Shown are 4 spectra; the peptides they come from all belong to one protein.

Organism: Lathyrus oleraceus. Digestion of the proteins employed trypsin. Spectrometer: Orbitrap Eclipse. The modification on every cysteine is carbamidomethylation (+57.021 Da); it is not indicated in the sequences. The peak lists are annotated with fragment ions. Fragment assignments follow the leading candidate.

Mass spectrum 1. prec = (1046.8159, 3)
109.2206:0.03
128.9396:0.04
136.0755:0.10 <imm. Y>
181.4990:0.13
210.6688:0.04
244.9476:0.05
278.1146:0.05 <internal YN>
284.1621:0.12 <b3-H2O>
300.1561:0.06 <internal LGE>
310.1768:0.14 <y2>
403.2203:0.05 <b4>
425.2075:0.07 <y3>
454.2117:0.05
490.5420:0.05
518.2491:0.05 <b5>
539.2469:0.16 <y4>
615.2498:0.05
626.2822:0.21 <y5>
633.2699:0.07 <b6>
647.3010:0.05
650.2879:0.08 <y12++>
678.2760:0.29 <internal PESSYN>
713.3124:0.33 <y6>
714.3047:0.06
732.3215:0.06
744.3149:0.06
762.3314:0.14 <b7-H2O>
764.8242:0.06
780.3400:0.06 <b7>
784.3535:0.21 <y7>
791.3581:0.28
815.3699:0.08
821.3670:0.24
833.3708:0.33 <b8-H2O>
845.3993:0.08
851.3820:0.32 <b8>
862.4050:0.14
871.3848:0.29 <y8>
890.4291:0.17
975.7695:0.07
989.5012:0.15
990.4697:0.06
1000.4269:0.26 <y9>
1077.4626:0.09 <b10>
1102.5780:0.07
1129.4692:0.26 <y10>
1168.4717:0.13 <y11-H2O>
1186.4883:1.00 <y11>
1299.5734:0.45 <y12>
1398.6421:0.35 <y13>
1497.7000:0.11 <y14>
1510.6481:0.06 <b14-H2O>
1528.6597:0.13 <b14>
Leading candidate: TSLTDDFAPESSYNLVVLGEESASSNDYK - 0.99

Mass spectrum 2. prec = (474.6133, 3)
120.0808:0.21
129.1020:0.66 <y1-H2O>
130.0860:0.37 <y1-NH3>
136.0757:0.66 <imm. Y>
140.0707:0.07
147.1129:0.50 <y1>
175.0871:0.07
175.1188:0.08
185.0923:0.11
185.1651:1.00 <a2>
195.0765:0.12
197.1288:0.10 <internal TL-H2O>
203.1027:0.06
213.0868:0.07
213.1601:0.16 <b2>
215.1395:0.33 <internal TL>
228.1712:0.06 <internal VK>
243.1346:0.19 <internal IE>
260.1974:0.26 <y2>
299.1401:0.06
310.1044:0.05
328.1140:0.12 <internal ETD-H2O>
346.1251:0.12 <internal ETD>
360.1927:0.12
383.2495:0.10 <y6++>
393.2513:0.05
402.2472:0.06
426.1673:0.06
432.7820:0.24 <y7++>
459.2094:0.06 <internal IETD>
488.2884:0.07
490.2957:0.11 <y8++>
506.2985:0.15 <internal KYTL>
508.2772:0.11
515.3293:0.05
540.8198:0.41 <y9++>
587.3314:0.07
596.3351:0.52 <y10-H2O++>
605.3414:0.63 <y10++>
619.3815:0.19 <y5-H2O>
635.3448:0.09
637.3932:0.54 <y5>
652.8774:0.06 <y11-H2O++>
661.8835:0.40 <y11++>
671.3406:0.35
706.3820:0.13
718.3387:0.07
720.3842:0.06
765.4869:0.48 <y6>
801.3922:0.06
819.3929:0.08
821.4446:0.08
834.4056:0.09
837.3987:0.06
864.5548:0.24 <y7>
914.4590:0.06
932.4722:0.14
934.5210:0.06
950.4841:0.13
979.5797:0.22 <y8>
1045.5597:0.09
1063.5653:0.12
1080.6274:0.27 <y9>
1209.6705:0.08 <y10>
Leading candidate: VIETDVKYTLIK - 0.99

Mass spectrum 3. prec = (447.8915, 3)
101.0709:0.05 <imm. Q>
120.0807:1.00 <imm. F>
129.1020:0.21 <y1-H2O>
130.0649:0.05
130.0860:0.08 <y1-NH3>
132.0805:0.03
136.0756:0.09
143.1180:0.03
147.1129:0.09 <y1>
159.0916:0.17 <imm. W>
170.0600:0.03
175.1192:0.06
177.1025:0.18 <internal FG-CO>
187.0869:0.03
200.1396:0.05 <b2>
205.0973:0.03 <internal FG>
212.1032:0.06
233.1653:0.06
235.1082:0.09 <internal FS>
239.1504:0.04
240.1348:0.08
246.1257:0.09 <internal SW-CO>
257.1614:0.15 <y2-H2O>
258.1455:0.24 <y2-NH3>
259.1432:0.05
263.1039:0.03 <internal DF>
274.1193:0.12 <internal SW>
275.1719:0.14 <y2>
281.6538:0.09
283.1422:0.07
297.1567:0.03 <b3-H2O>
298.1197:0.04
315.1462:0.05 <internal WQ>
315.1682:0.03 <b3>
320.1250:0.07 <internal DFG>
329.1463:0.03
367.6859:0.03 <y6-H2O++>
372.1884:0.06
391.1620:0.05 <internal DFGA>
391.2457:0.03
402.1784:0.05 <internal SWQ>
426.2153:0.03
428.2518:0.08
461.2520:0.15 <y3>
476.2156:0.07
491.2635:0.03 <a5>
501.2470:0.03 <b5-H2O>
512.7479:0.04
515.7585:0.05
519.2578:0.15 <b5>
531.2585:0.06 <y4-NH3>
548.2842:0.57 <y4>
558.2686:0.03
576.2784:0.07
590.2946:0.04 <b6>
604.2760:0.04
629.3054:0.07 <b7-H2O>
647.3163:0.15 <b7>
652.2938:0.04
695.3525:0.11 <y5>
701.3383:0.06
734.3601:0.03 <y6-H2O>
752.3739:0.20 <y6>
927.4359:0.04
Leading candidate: AKDFGAGFSWQK - 0.99

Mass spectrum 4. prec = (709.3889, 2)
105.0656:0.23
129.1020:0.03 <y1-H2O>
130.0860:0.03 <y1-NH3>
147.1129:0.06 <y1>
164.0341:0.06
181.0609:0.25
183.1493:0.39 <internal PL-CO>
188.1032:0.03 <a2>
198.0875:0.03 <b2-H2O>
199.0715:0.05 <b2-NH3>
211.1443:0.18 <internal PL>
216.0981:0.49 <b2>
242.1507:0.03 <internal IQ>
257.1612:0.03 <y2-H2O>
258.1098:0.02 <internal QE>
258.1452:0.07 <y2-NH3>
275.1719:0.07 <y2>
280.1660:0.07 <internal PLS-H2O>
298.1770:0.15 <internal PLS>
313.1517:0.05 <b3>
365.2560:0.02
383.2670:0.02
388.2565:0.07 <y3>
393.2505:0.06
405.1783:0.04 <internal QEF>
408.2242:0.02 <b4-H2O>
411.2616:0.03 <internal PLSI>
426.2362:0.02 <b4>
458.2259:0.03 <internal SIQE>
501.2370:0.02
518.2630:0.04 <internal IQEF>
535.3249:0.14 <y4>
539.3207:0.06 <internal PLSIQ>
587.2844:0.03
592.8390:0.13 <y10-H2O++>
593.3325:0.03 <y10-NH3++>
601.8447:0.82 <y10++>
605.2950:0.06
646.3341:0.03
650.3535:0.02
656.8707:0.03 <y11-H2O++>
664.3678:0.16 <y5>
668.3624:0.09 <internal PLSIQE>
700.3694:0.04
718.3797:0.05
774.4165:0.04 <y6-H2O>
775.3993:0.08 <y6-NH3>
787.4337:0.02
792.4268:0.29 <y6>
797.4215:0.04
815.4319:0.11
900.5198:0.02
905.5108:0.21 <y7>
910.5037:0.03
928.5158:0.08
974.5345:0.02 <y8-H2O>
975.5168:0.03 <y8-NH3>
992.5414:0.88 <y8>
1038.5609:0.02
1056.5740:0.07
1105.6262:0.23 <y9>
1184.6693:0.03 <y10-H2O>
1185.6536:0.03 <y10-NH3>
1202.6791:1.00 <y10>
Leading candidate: SQPLSIQEFLQK - 0.99

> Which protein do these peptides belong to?
NAD(P)-binding domain-containing protein (KIW84_075688, A0A9D4ZZT6, Pisum sativum).

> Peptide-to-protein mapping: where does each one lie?
SQPLSIQEFLQK (254-265), VIETDVKYTLIK (266-277), TSLTDDFAPESSYNLVVLGEESASSNDYK (278-306), AKDFGAGFSWQK (408-419).

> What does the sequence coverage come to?
65 out of 503 residues (13%).